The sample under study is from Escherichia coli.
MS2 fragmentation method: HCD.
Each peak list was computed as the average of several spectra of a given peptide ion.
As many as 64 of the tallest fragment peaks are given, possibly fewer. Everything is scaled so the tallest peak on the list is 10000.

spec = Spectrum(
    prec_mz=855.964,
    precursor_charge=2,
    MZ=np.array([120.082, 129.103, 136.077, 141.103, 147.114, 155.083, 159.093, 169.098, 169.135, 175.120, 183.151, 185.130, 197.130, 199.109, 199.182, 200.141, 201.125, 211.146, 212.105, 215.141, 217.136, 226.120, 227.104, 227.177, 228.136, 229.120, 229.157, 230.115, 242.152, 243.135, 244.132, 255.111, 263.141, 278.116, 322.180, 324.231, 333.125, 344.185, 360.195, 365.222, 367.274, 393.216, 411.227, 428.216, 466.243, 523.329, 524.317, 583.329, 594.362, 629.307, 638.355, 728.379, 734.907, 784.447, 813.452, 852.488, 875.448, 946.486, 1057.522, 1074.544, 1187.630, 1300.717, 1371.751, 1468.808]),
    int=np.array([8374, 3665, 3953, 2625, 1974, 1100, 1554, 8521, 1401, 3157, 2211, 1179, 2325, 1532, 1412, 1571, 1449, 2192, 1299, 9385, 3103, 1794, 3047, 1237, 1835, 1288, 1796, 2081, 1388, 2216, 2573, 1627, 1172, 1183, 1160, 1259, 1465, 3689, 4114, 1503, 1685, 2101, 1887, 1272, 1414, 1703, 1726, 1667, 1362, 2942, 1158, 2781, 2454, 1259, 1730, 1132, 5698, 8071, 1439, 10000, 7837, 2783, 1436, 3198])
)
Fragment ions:
y1 +R: 175.120
y4 +SGF: 466.243
y5 +Y: 629.307
y6 +V: 728.379
y7 +F: 875.448
y8 +A: 946.486
y9 +Q: 1074.544
y10 +L: 1187.630
y11 +L: 1300.717
y12 +A: 1371.751
y13 +P: 1468.808
y13++: 734.907
b2 +EI: 243.135
b4 +PA: 411.227
b5 +L: 524.317
y9-NH3: 1057.522
b4-H2O: 393.216
a2: 215.141
internal PA-CO: 141.103
internal PA: 169.098
internal IP-CO: 183.151
internal AL: 185.130
internal LL-CO: 199.182
internal IP: 211.146
internal LL: 227.177
internal LQ: 242.152
internal VY: 263.141
internal PALLQ: 523.329
internal PALLQA: 594.362
Imm-F: 120.082
Imm-Y: 136.077
ID: EIPALLQAFVYSGFR
Probability: 0.99
Other contenders: none
Elemental formula: C82H123N19O21
Intensity explained: 64%
Source protein: HMP-PP phosphatase (cof, P46891)
Species: Escherichia coli